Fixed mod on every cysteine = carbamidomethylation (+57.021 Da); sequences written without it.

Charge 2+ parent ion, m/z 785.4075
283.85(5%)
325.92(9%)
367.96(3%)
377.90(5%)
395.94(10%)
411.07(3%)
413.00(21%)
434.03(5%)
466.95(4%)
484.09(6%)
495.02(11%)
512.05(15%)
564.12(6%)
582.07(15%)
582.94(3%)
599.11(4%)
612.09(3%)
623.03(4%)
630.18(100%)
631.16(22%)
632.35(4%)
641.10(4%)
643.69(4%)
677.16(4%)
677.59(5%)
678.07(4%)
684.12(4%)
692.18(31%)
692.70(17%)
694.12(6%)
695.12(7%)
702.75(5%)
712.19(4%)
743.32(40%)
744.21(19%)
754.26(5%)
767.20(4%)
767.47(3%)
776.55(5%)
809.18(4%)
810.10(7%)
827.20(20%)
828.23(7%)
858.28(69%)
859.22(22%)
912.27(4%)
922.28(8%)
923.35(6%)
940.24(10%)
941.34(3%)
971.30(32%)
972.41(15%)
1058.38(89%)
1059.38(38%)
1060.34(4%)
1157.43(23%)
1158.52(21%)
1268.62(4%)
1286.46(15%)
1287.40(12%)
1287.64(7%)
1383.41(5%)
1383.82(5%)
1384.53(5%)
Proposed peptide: WPEVSIDIPVGAMR
ID confidence: 99%
Not ruled out: none close
Modifications: none
Chemical formula: C71H112N18O20S
Error: -1.1 ppm
Share of listed intensity explained: 86%
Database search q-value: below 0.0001
Order taken from the database: P9-V10, G11-R14
Peak labels: 283.85 (b2) | 395.94 (b3-NH3) | 413.00 (b3) | 434.03 (y4) | 484.09 (a4) | 495.02 (b4-NH3) | 512.05 (b4) | 582.07 (b5-NH3) | 582.94 (b5-NH3 isotope) | 599.11 (b5) | 612.09 (y6-H2O) | 630.18 (y6) | 631.16 (y6 isotope) | 643.69 (y12++) | 684.12 (a6) | 692.18 (y13++) | 694.12 (b6-H2O) | 695.12 (b6-NH3) | 712.19 (b6) | 743.32 (y7) | 744.21 (y7 isotope) | 809.18 (b7-H2O) | 827.20 (b7) | 828.23 (b7 isotope) | 858.28 (y8) | 859.22 (y8 isotope) | 912.27 (a8) | 922.28 (b8-H2O) | 923.35 (b8-H2O isotope) | 940.24 (b8) | 941.34 (b8 isotope) | 971.30 (y9) | 972.41 (y9 isotope) | 1058.38 (y10) | 1059.38 (y10 isotope) | 1157.43 (y11) | 1158.52 (y11 isotope) | 1268.62 (y12-H2O) | 1286.46 (y12) | 1287.40 (y12 isotope)

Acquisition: Sample species: Rhizobium cf. leguminosarum. Whole-cell lysates in SDS buffer, acetone precipitation, urea/thiourea resuspension, TCEP reduction, chloroacetamide alkylation, overnight trypsin digestion, C18 StageTip cleanup; label-free DDA on LTQ Orbitrap Elite. Recorded for this sample: material: whole cell lysate; treatment: sulfoquinovose. For digestion, trypsin was used. Mass spectrometer: LTQ Orbitrap Elite. Fragmentation method: CID. MS2 resolution: low (0.5 m/z tolerance).